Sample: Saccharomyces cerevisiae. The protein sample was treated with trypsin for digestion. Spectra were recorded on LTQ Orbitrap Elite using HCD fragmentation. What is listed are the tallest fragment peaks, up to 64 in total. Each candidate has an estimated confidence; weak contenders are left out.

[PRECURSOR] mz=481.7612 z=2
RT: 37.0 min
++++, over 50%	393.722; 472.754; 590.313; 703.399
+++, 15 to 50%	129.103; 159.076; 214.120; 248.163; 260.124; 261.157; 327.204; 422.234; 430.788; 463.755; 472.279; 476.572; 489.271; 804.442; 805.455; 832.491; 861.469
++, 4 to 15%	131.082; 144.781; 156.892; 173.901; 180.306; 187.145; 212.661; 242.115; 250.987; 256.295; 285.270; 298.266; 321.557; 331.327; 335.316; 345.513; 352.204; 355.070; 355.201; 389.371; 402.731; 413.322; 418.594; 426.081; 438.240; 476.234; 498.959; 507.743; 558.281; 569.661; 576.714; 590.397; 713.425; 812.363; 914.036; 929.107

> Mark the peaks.
261.157 y2 | 489.271 y3 | 590.313 y4 | 703.399 y5 | 352.204 y5++ | 804.442 y6 | 402.731 y6++ | 861.469 y7 | 159.076 b2 | 260.124 b3 | 129.103 y1-H2O | 393.722 y6-H2O++ | 422.234 y7-H2O++ | 242.115 b3-H2O | 355.201 b4-H2O | 131.082 a2 | 472.754 p-H2O++

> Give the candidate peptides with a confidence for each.
TGTLTK[+100.0160]NK
Match confidence: good
Other candidates: TGTLTKNK[+100.0160] - speculative

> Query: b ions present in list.
b2 and b3.

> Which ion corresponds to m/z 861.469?
The ion at m/z 861.469 is y7, corresponding to the last 7 residues (GTLTKNK), charge 1+.